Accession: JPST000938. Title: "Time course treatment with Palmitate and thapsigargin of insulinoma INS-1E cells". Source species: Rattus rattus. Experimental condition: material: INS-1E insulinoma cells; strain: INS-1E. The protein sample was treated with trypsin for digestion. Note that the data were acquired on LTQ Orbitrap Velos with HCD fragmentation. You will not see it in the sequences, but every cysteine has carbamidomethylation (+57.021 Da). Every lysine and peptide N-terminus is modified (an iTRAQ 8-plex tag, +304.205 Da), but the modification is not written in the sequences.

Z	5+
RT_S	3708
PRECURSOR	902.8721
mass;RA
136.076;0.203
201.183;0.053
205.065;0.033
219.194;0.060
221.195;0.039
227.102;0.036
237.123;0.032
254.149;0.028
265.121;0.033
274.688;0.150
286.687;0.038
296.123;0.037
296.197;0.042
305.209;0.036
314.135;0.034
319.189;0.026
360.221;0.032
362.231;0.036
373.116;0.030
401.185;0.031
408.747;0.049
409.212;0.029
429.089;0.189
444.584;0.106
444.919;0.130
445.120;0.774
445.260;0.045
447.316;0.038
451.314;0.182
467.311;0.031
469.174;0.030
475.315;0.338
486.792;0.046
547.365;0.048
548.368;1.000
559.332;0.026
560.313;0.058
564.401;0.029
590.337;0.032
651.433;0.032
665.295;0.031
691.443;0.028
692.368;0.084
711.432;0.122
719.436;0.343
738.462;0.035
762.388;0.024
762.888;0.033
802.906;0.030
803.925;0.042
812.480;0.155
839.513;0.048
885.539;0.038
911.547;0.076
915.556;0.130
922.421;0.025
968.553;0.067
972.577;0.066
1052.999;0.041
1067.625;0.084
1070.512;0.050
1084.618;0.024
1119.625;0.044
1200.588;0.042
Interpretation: GIPFPVGM[+15.9949]YTPESLSLAENTSNVRDDDIFIVTYPK
Certainty: 0.90
Modified residues: oxidation on M8
Chemical formula: C190[13C]14H317N47[15N]2O63S
Precursor error: +0.0 ppm
Matched intensity: 55%
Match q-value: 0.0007
Protein match: Sulfotransferase 2B1 (Sult2b1, Q29YR5)
Measured neutral mass: 4509.324 Da
Annotation: 451.314 = y1, 548.368 = y2, 274.688 = y2²⁺, 711.432 = y3, 812.480 = y4, 911.547 = y5, 362.231 = b1, 475.315 = b2, 719.436 = b4, 915.556 = b6, 972.577 = b7, 447.316 = a2, 691.443 = a4, 205.065 = int. GM[+15.9949], 227.102 = int. PE, 237.123 = int. YT-CO, 254.149 = int. PVG, 265.121 = int. YT, 296.123 = int. PES-H2O, 314.135 = int. PES, 360.221 = int. FIV, 401.185 = int. PVGM[+15.9949], 469.174 = int. GM[+15.9949]YT, 665.295 = int. PVGM[+15.9949]YT, 136.076 = imm(Y), 305.209 = intact tag